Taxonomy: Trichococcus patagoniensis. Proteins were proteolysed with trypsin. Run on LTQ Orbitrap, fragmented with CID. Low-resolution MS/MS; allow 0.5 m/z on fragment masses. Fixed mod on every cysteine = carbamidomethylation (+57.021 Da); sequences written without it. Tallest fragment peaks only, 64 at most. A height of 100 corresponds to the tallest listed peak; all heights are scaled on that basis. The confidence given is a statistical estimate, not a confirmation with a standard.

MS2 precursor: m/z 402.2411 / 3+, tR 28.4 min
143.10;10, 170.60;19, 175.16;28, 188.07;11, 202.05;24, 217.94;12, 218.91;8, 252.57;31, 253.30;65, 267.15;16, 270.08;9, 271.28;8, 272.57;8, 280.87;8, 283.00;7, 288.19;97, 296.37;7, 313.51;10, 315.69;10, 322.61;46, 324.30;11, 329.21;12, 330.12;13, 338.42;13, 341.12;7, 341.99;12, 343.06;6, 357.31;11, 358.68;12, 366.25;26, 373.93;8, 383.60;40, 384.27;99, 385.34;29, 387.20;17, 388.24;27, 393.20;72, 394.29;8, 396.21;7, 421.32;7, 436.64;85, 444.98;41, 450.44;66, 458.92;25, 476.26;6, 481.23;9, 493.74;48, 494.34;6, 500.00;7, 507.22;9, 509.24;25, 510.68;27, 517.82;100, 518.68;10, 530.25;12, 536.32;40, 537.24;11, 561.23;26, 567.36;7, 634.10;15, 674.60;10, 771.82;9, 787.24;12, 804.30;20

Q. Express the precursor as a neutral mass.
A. (m/z − 1.00728) × 3 = 1203.701 Da.

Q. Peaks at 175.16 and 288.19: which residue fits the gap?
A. Observed difference: 113.03. Matching residue: leucine or isoleucine (L/I). Residue mass: 113.08.

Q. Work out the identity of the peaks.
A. 143.10 [a2] | 175.16 [y1] | 270.08 [y2-H2O] | 288.19 [y2] | 322.61 [y5(2+)] | 338.42 [b6(2+)] | 383.60 [y9(3+)] | 396.21 [parent-H2O(3+)] | 450.44 [b8-H2O(2+)] | 517.82 [y8(2+)] | 530.25 [y4] | 561.23 [b5] | 804.30 [b7]

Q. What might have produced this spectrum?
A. GIKYVNEIIR
Confidence: 98%
Not ruled out: none

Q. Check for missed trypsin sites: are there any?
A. 1 in total, after K3.